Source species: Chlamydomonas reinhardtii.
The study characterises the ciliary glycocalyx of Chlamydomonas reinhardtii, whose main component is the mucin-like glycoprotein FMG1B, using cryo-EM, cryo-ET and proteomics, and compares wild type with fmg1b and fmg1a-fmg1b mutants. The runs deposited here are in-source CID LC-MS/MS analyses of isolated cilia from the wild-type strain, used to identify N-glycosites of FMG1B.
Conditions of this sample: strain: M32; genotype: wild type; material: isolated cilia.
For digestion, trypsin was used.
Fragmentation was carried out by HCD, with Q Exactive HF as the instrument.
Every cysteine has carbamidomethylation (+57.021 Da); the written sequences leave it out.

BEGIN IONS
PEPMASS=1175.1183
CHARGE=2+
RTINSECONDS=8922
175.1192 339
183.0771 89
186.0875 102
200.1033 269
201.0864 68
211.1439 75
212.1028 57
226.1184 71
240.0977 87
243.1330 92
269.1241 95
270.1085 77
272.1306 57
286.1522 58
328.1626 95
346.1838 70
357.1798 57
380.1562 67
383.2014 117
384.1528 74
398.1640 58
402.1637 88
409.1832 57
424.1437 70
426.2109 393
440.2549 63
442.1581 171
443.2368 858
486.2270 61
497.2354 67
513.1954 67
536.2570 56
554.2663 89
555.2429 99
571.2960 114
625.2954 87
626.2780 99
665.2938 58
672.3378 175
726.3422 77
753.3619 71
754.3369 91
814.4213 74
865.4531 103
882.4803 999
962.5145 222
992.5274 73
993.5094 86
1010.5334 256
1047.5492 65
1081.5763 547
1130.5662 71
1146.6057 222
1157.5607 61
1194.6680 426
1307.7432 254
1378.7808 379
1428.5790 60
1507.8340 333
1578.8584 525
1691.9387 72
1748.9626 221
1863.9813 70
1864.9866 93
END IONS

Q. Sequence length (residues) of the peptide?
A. 23 residues.

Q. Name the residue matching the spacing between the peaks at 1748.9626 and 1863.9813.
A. Delta = 115.0187; match: aspartate (D) (residue mass 115.0269).

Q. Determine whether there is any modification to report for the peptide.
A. No, none to report.

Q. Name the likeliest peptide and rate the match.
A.
1. AQQGTDGLAEALLAQPLTQPGNR: 99%

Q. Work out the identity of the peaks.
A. y1 (175.1192), b2-NH3 (183.0771), internal QG (186.0875), b2 (200.1033), internal AE (201.0864), internal PL (211.1439), internal QP (226.1184), internal PGN (269.1241), b3 (328.1626), y3 (346.1838), internal DGLA (357.1798), internal QGTD (402.1637), y4-NH3 (426.2109), y4 (443.2368), b5 (486.2270), y5-NH3 (554.2663), y5 (571.2960), y6 (672.3378), b8-H2O (753.3619), b8-NH3 (754.3369), y8-NH3 (865.4531), y8 (882.4803), y9-H2O (992.5274), y9-NH3 (993.5094), y9 (1010.5334), y10 (1081.5763), y11 (1194.6680), y12 (1307.7432), y13 (1378.7808), y14 (1507.8340), y15 (1578.8584), y16 (1691.9387), y17 (1748.9626), y18 (1863.9813), y18 13C (1864.9866)

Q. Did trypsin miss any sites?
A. Count: 0.

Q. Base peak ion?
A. At m/z 882.4803 the ion is y8, which denotes the last 8 residues (PLTQPGNR), charge 1+.